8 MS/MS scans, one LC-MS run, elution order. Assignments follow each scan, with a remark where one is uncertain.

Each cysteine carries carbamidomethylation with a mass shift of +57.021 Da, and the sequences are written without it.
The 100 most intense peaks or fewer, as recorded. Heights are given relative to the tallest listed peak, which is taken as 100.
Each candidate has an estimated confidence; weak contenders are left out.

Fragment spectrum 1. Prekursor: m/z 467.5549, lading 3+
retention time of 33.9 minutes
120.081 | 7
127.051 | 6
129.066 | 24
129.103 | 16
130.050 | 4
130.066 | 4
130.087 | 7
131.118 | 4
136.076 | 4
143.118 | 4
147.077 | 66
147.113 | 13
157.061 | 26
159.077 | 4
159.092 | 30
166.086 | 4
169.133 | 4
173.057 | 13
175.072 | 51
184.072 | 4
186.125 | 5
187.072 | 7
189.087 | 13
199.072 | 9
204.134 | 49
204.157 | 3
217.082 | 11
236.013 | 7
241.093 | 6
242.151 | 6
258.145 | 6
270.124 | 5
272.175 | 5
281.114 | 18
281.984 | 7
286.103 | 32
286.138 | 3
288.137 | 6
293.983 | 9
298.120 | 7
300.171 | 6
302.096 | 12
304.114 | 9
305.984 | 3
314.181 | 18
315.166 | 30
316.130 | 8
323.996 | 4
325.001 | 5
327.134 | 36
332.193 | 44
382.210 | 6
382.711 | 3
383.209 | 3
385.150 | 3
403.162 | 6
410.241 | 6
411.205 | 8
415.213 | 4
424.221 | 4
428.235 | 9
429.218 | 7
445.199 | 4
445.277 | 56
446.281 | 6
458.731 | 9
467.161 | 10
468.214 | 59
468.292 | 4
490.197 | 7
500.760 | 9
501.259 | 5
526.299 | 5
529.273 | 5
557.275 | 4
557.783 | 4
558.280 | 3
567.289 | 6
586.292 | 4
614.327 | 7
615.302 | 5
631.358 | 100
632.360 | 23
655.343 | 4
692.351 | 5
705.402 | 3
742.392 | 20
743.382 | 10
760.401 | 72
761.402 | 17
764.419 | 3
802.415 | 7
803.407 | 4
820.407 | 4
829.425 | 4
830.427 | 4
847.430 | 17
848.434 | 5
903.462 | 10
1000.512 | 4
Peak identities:
120.081,Imm-F
129.103,y1-H2O
130.066,y2-NH3^2
130.087,y1-NH3
147.113,y1
173.057,b2
258.145,y2-H2O
500.760,y8^2
501.259,y8^2 iso1
526.299,y4
529.273,y9^2
557.783,y10^2
558.280,y10^2 iso1
586.292,y11^2
655.343,y5
802.415,y6
903.462,y7
1000.512,y8
First choice: GDGGGGPTFEHLEK (90%)
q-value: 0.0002; Precursor neutral mass: 1399.643 Da; Stretches of unproven order: G1-D2, H11-E13
Probably co-isolated: SSEWLQGK, 2+, precursor 467.73. Ions: b2 175.072, y2 204.134, b3 304.114, y3 332.193, y4 445.277, b4 490.197, y5 631.358, y6 760.401, y7 847.430

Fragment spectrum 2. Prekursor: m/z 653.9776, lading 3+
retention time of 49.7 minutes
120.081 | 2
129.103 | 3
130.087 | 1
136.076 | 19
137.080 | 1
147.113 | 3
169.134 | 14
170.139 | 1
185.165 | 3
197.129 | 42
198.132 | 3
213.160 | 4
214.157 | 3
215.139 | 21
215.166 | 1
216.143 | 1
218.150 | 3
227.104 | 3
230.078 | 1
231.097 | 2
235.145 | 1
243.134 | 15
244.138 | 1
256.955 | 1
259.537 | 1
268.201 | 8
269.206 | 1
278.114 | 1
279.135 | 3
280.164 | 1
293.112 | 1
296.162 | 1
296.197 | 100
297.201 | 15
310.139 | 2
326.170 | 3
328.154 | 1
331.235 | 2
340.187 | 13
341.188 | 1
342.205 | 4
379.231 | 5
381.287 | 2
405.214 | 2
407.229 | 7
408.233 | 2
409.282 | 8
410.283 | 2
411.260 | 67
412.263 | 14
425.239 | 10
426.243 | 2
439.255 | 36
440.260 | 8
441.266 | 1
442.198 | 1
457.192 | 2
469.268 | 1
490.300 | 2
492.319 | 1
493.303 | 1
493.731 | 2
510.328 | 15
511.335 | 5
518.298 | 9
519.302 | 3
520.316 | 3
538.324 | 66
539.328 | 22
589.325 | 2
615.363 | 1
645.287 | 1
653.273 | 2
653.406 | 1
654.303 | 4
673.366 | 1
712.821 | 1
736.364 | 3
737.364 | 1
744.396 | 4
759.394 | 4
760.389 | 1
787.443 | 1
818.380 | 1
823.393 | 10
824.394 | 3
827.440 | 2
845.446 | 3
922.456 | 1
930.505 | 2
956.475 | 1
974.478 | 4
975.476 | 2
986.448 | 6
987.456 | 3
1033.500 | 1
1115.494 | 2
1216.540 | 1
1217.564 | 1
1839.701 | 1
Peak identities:
120.081,Imm-F
129.103,y1-H2O
130.087,y1-NH3
136.076,Imm-Y
137.080,Imm-Y iso1
147.113,y1
218.150,y2
331.235,y3
405.214,b3
490.300,a4
493.731,y8^2
518.298,b4
519.302,b4 iso1
589.325,y5
712.821,y12-H2O^2
736.364,y6
737.364,y6 iso1
744.396,b6
759.394,y7-CH4SO
823.393,y7
824.394,y7 iso1
827.440,b7-H2O
845.446,b7
922.456,y8-CH4SO
956.475,b8-H2O
974.478,b8
975.476,b8 iso1
986.448,y8
987.456,y8 iso1
1115.494,y9
1216.540,y10
First choice: KFEIPETEYSM[+15.9949]EEIAK (90%)
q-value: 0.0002; Precursor neutral mass: 1958.911 Da; Stretches of unproven order: K1-E3, P5-E6

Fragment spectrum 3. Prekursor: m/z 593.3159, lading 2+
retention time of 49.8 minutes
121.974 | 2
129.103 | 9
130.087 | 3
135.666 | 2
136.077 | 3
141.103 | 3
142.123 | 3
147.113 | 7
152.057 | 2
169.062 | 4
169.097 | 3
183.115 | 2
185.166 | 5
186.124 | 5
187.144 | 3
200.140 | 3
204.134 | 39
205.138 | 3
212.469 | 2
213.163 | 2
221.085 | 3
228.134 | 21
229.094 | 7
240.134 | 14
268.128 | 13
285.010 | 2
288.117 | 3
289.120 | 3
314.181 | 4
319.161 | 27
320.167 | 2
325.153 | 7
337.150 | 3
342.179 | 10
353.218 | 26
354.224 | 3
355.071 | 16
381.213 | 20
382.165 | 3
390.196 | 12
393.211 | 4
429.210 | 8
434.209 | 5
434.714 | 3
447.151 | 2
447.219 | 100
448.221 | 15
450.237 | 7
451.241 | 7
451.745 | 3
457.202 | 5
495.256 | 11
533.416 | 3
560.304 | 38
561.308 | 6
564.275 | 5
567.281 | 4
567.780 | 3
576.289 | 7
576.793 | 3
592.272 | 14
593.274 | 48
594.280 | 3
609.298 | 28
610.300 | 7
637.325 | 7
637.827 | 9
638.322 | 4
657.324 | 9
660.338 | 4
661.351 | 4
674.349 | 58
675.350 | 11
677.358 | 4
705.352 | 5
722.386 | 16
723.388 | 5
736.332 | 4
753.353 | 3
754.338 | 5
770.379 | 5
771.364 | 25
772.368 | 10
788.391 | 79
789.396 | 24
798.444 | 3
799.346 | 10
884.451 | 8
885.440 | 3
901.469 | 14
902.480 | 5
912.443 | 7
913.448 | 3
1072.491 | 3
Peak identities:
129.103,y1-H2O
130.087,y1-NH3
147.113,y1
169.062,b2-NH3
186.124,y2-H2O
200.140,internal LN-CO
204.134,y2
205.138,y2 iso1
228.134,internal LN
229.094,internal NN
268.128,b3-NH3
319.161,y3
320.167,y3 iso1
342.179,internal LNN
381.213,b4-NH3
390.196,y4
429.210,y5-H2O
447.219,y5
448.221,y5 iso1
495.256,b5-NH3
560.304,y6
561.308,y6 iso1
609.298,b6-NH3
610.300,b6-NH3 iso1
657.324,y7-NH3
674.349,y7
675.350,y7 iso1
722.386,b7-NH3
723.388,b7-NH3 iso1
770.379,y8-H2O
771.364,y8-NH3
772.368,y8-NH3 iso1
788.391,y8
789.396,y8 iso1
884.451,y9-NH3
901.469,y9
902.480,y9 iso1
First choice: QGVLNNIGADGK (99%)
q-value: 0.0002; Precursor neutral mass: 1184.617 Da; Stretches of unproven order: Q1-V3

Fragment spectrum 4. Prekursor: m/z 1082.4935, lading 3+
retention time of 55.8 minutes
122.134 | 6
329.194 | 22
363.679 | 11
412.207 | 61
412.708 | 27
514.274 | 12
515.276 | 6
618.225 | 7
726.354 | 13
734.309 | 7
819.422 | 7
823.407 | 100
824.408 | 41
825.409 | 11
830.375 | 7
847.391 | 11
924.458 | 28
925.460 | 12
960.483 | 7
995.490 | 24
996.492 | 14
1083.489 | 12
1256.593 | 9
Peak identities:
329.194,y3
363.679,y7^2
412.207,y8^2
412.708,y8^2 iso1
514.274,y5
515.276,y5 iso1
726.354,y7
734.309,b8
823.407,y8
824.408,y8 iso1
825.409,y8 iso2
830.375,b9-NH3
847.391,b9
924.458,y9
925.460,y9 iso1
960.483,b10
995.490,y10
996.492,y10 iso1
1256.593,y12
First choice: GGAGNDYVILNAQDGSGTNNANFATPPDGQPGR (90%)
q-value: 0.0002; Precursor neutral mass: 3244.459 Da; Stretches of unproven order: G1-V8, N11-A21, N22-F23, P27-D28, G29-Q30, P31-R33

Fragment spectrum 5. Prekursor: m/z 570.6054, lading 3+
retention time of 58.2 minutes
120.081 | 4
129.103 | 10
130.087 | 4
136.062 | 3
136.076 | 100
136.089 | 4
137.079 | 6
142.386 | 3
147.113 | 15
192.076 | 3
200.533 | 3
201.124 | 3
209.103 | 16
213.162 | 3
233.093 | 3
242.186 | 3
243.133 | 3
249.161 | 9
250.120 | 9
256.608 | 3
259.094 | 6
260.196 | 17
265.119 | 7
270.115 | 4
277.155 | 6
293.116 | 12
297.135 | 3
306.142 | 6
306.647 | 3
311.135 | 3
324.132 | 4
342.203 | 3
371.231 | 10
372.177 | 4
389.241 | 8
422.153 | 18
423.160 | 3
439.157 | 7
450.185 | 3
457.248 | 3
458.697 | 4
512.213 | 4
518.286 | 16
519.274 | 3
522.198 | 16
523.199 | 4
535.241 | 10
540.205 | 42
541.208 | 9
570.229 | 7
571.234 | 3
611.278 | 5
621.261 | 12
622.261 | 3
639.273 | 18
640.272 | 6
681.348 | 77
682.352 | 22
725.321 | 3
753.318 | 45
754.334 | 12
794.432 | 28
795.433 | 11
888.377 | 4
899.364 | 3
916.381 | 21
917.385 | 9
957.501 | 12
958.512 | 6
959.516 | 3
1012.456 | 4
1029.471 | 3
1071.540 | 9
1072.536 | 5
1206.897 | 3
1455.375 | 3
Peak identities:
129.103,y1-H2O
130.087,y1-NH3
136.076,Imm-Y
137.079,Imm-Y iso1
147.113,y1
201.124,internal TV
209.103,b2
242.186,y2-H2O
243.133,internal EL
249.161,internal YL-CO
259.094,internal EE
260.196,y2
265.119,internal YE-CO
277.155,internal YL
293.116,internal YE
311.135,b6-H2O^2
324.132,b3
371.231,y3-H2O
372.177,internal EEL
389.241,y3
439.157,b4
450.185,b8-NH3^2
458.697,b8^2
512.213,a5
518.286,y4
522.198,b5-H2O
523.199,b5-H2O iso1
535.241,internal LYEE
540.205,b5
541.208,b5 iso1
611.278,a6
621.261,b6-H2O
622.261,b6-H2O iso1
639.273,b6
640.272,b6 iso1
681.348,y5
682.352,y5 iso1
725.321,a7
753.318,b7
794.432,y6
795.433,y6 iso1
899.364,b8-NH3
916.381,b8
917.385,b8 iso1
957.501,y7
958.512,y7 iso1
959.516,y7 iso2
1012.456,b9-NH3
1029.471,b9
1071.540,y8
1072.536,y8 iso1
First choice: AHDDTVNYLYEELK (99%)
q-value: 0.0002; Precursor neutral mass: 1708.794 Da; Stretches of unproven order: A1-H2

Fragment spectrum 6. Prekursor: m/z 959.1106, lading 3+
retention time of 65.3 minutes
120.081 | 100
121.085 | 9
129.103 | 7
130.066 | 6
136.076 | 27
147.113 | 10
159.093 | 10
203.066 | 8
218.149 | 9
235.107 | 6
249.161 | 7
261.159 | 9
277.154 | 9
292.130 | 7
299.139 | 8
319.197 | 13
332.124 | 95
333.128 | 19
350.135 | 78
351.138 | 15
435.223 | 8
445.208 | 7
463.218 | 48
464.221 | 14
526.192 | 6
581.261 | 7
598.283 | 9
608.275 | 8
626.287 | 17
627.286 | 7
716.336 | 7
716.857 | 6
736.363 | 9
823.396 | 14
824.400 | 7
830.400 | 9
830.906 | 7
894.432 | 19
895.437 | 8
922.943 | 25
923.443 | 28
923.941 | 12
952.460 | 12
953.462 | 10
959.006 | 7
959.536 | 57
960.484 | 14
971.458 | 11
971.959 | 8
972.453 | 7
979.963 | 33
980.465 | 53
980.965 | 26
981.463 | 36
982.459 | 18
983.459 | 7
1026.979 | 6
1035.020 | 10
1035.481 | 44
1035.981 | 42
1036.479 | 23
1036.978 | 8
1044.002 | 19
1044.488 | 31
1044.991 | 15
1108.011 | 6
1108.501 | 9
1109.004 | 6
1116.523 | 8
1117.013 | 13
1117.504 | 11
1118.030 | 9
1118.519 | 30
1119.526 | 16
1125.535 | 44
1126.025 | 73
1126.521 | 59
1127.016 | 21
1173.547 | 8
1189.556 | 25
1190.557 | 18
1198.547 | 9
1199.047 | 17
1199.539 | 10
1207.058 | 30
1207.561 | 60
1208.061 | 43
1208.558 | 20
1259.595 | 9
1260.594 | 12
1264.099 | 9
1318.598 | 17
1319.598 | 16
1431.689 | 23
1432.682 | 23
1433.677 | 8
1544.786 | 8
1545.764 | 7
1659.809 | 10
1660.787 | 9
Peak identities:
120.081,Imm-F
121.085,Imm-F iso1
129.103,y1-H2O
136.076,Imm-Y
147.113,y1
159.093,Imm-W
203.066,b2
218.149,y2
235.107,internal SF
249.161,internal LY-CO
261.159,internal FL
277.154,internal LY
292.130,internal YQ
319.197,y3
332.124,b3-H2O
333.128,b3-H2O iso1
350.135,b3
351.138,b3 iso1
435.223,a4
445.208,b4-H2O
463.218,b4
464.221,b4 iso1
598.283,a5
608.275,b5-H2O
626.287,b5
627.286,b5 iso1
716.336,y14^2
736.363,y7
823.396,y8
824.400,y8 iso1
830.400,y16^2
830.906,y16^2 iso1
894.432,y9
895.437,y9 iso1
922.943,y18^2
923.443,y18^2 iso1
923.941,y18^2 iso2
971.458,y19-NH3^2
971.959,y19-NH3^2 iso1
972.453,y19-NH3^2 iso2
979.963,y19^2
980.465,y19^2 iso1
980.965,y19^2 iso2
981.463,y19^2 iso3
1035.481,y20-NH3^2
1035.981,y20-NH3^2 iso1
1036.479,y20-NH3^2 iso2
1036.978,y20-NH3^2 iso3
1044.002,y20^2
1116.523,y21-H2O^2
1117.013,y21-NH3^2
1118.519,y11
1119.526,y11 iso1
1125.535,y21^2
1189.556,y12
1190.557,y12 iso1
1198.547,y22-NH3^2
1199.047,y22-NH3^2 iso1
1199.539,y22-NH3^2 iso2
1207.058,y22^2
1207.561,y22^2 iso1
1208.061,y22^2 iso2
1208.558,y22^2 iso3
1318.598,y13
1319.598,y13 iso1
1431.689,y14
1432.682,y14 iso1
1433.677,y14 iso2
1544.786,y15
1659.809,y16
First choice: DSFLYYQNGQDILEAHSASGSSWTAK (99%)
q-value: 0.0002; Precursor neutral mass: 2874.310 Da; Stretches of unproven order: D1-S2, G9-Q10, H16-S17, G20-W23

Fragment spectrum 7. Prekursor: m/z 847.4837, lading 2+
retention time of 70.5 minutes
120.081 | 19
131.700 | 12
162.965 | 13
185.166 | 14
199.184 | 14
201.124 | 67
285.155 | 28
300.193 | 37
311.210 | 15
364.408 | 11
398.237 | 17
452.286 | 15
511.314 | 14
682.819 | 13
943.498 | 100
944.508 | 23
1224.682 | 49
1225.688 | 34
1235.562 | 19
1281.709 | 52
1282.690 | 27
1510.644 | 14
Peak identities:
201.124,b2
300.193,b3
452.286,b5-H2O
943.498,y10
944.508,y10 iso1
1224.682,y13
1225.688,y13 iso1
1281.709,y14
First choice: TVVLGPAIPAAWAGGSVK (90%)
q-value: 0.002; Precursor neutral mass: 1692.953 Da; Stretches of unproven order: T1-V2, P6-I8, P9-K18

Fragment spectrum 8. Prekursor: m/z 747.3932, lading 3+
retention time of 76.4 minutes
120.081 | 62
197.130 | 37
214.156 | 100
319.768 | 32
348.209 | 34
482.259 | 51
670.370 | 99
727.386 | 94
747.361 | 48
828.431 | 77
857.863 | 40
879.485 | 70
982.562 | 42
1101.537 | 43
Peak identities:
120.081,Imm-F
214.156,a2
482.259,internal PGVLD
670.370,y6
727.386,y7
828.431,y8
879.485,b9
1101.537,y11
First choice: QIPGVLDVGIFSGETGPQAQAR (60%)
Precursor neutral mass: 2239.158 Da

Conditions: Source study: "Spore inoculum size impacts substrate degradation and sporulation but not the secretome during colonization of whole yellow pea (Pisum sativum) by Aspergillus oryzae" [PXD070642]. Species in the dataset: Lathyrus oleraceus and Aspergillus oryzae RIB40. Aqueous extracts of colonized peas; SDC lysis, TCEP/CAA reduction-alkylation, Lys-C/trypsin digestion, C18 cleanup; nanoLC C18 85 min gradient, Orbitrap Exploris 480 DDA HCD, technical triplicates. Recorded for this sample: material: aqueous extract of colonized pea; time: 7 days; medium: whole yellow pea (solid-state fermentation). The protease used was trypsin. Spectra from Orbitrap Exploris 480.